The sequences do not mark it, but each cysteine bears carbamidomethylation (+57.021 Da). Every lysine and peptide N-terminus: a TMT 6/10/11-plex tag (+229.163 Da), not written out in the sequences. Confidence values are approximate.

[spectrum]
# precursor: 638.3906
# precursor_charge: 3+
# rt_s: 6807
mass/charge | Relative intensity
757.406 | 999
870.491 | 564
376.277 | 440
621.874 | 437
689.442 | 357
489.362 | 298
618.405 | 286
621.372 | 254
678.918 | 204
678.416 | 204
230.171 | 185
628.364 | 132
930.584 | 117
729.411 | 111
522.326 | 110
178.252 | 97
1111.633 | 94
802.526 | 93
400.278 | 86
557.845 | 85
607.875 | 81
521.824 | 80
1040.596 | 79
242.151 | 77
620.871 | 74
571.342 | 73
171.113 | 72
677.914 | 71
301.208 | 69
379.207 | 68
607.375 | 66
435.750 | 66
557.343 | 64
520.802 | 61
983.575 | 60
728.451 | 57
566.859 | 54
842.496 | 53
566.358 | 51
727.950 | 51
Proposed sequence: AVGNGEIIGALAELK (99%)
Modifications: only the fixed ones
Calculated mass: 1912.1399 Da
Peptide ends: one end was not made by the enzyme
Order taken from the database: G3-N4
Fragment matches: y1 = 376.28 | y2 = 489.36 | y3 = 618.41 | y4 = 689.44 | y5 = 802.53 | y7 = 930.58 | b1 = 301.21 | b2 = 400.28 | b4 = 571.34 | b5 = 628.36 | b6 = 757.41 | b7 = 870.49 | b8 = 983.58 | b9 = 1040.60 | b10 = 1111.63 | a6 = 729.41 | a7 = 842.50 | internal-IG = 171.11 | internal-IGA = 242.15 | tag ion = 230.17

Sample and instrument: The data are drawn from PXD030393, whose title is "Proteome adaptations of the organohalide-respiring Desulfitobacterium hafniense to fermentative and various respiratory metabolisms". The material is from Desulfitobacterium hafniense DCB-2. Conditions of this sample: strain: DCB-2; material: cells; extract: OFF-Gel peptide fraction; fraction: 02. The peptides come from proteins digested with trypsin. Spectra were acquired by HCD fragmentation; the instrument was Orbitrap Fusion Lumos.